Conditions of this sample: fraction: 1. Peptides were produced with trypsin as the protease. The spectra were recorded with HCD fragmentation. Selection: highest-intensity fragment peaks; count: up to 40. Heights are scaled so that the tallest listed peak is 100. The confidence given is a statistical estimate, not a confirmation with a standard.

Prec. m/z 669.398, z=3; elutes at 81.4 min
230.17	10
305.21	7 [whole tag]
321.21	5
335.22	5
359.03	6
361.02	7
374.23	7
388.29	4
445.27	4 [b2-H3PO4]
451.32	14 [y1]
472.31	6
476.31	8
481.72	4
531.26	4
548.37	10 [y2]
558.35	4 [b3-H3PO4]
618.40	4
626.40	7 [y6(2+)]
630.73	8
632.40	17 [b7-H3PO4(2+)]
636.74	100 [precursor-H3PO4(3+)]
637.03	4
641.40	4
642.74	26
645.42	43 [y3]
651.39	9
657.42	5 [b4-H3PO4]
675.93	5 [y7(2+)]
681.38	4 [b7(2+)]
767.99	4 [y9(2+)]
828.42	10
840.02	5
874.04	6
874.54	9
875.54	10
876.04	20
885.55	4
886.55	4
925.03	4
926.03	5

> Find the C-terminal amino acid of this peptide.
K (lysine).

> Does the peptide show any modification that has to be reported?
Yes. What should be reported: a TMTpro tag on the N-terminus, phosphorylation on S1, a TMTpro tag on K7 and a TMTpro tag on K10.

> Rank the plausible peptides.
(+304.21)-S(+79.97)ALVSSK(+304.21)PPK(+304.21), probability 98%